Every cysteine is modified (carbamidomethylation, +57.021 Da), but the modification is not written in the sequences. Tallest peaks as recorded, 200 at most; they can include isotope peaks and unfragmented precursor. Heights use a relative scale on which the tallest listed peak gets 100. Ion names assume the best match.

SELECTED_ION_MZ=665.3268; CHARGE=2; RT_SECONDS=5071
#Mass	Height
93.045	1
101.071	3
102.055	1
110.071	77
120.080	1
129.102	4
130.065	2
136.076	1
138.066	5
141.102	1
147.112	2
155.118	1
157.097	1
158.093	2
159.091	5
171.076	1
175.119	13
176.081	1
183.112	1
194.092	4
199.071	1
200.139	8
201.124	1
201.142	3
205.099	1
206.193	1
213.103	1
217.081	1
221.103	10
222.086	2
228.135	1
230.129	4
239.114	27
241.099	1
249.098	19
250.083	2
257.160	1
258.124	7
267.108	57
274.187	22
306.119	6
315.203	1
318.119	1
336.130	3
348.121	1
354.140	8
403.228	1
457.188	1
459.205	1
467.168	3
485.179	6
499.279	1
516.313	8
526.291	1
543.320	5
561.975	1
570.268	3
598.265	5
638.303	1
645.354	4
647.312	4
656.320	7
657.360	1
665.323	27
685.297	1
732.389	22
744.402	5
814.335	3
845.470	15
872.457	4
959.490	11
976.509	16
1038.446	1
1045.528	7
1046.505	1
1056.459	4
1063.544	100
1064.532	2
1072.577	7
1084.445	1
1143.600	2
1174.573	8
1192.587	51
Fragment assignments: {"175.119": "y1", "274.187": "y2", "403.228": "y3", "516.313": "y4", "645.354": "y5", "732.389": "y6", "845.470": "y7", "976.509": "y8", "1063.544": "y9", "1192.587": "y10", "267.108": "b2", "354.140": "b3", "485.179": "b4", "598.265": "b5", "685.297": "b6", "814.335": "b7", "1056.459": "b9", "158.093": "y1-NH3", "257.160": "y2-NH3", "959.490": "y8-NH3", "1045.528": "y9-H2O", "1174.573": "y10-H2O", "249.098": "b2-H2O", "336.130": "b3-H2O", "467.168": "b4-H2O", "1038.446": "b9-H2O", "239.114": "a2", "457.188": "a4", "570.268": "a5", "656.320": "parent-H2O++", "665.323": "parent++", "183.112": "internal IS-H2O", "199.071": "internal ES-H2O", "201.124": "internal IS", "217.081": "internal ES", "348.121": "internal ESM", "459.205": "internal SELE", "102.055": "imm E", "110.071": "imm H"}
Candidate: HESMISELEVR
Posterior probability: 99%
Other candidates: n/a
Mods: none
Elemental formula: C55H92N16O20S
Theoretical neutral mass: 1328.6395 Da
Precursor mass error: -0.3 ppm
Matched intensity: 82%
Bond coverage: 10 of 10

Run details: The biological source of the sample is Mus musculus. Recorded for this sample: material: inferior vena cava tissue; time: postoperative day 7. The enzyme used for digestion was trypsin. The spectra were recorded on Q Exactive HF.